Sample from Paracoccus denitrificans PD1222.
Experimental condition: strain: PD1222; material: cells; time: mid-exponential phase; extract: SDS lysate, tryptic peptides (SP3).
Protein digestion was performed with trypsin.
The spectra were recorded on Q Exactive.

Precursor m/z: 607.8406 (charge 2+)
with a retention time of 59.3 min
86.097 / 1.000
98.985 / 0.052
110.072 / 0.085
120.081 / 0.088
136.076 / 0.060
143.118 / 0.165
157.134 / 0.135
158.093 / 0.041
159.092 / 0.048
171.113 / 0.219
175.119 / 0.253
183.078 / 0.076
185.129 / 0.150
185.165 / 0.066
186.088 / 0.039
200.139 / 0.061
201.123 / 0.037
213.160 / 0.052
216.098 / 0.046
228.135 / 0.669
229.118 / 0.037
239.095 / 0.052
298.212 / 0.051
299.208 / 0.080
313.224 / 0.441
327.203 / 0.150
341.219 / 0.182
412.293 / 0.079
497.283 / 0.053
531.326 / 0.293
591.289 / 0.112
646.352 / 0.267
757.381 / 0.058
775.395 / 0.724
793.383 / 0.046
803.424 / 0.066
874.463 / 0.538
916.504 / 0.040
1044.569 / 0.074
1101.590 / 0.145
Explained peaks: 175.119 y1 +R, 531.326 y5, 646.352 y6 +D, 775.395 y7 +E, 874.463 y8 +V, 1044.569 y10 +GL, 1101.590 y11 +G, 171.113 b2 +LG, 228.135 b3 +G, 341.219 b4 +L, 158.093 y1-NH3, 757.381 y7-H2O, 143.118 a2, 200.139 a3, 313.224 a4, 185.165 int. LV-CO, 201.123 int. SL, 213.160 int. LV, 229.118 int. VE, 327.203 int. GGLV, 86.097 immonium L/I
Call: LGGLVEDGSLVR
Estimated confidence: secure
PTMs: none
Chemical formula: C52H91N15O18
Matched intensity: 80%
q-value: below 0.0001
From protein: Cytochrome c-type biogenesis protein CcmE (ccmE, A1B946)
Residues: 57-68
Species: Paracoccus denitrificans
Measured neutral mass: 1213.667 Da